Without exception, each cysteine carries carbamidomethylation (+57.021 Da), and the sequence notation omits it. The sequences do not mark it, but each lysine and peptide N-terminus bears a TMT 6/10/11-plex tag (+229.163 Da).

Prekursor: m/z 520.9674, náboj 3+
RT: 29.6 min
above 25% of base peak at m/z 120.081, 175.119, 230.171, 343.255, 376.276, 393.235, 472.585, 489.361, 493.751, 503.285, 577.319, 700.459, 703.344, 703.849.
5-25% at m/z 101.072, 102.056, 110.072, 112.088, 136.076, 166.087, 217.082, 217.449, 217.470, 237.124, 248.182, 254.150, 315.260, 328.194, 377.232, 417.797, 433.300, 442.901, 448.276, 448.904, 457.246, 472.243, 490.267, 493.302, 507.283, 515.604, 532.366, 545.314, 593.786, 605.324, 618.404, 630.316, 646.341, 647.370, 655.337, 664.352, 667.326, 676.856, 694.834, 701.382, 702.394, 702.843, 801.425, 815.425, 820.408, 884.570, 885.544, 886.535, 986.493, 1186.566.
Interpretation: LCPTNQEIK, 0.99
Modifications: only the fixed ones
Formula: C62[13C]8H119N15[15N]2O20S
Theoretical neutral mass: 1559.8747 Da
Precursor error: +3.6 ppm
Matched intensity: 29%
Backbone bonds with an ion: 7 of 8
Source protein: Protein TANC1 (Tanc1, Q6F6B3)
Residues: 1389-1397
Protein's organism: Rattus norvegicus
Measured neutral mass: 1559.880 Da
Order not shown by the fragments: P3-T4
Marked peaks: 101.072 -> imm(Q), 102.056 -> imm(E), 230.171 -> whole tag, 315.260 -> a1, 343.255 -> b1, 376.276 -> y1, 489.361 -> y2, 503.285 -> b2, 618.404 -> y3, 701.382 -> b4, 815.425 -> b5

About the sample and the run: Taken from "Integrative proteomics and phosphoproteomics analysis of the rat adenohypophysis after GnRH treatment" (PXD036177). Sample organism: Rattus norvegicus. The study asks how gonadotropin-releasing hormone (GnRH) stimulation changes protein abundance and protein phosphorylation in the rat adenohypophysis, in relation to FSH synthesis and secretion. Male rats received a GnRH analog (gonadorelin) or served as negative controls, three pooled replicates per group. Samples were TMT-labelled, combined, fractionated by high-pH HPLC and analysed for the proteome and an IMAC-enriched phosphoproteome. Experimental condition: material: adenohypophysis; multiplexed conditions: negative control and GnRH (gonadorelin) treated. The peptides come from proteins digested with trypsin. MS/MS on Q Exactive HF, fragmentation by HCD.